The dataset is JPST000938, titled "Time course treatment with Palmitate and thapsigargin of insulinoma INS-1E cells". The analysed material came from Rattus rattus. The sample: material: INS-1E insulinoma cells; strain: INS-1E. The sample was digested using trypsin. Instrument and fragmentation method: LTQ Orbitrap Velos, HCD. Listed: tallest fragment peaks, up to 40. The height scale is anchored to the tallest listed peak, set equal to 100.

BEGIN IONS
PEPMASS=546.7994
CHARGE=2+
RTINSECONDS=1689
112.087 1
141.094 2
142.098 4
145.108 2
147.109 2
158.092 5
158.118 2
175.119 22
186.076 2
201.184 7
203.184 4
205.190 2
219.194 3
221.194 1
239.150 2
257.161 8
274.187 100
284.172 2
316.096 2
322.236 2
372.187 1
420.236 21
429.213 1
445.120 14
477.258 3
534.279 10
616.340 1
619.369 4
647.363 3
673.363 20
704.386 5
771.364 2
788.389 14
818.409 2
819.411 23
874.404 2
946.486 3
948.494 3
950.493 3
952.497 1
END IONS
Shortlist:
1. (+304.21)-DGGLGDVR (prob. 0.99)
Mods: an iTRAQ 8-plex tag on the N-terminus; Elemental formula: C38[13C]7H77N14[15N]O16; Monoisotopic mass: 1091.5878 Da; Share of listed intensity explained: 74%; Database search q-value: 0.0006; Source protein: Enhancer of polycomb homolog (Epc1, A0A8I6GEL3); Residues: 429-436; Neutral mass: 1091.584 Da
Annotated peaks:
175.119: y1
274.187: y2
616.340: y6
673.363: y7
420.236: b1
477.258: b2
534.279: b3
647.363: b4
704.386: b5
819.411: b6
158.092: y1-NH3
257.161: y2-NH3
372.187: y3-NH3
429.213: y4-NH3
619.369: a4
112.087: immonium R-NH3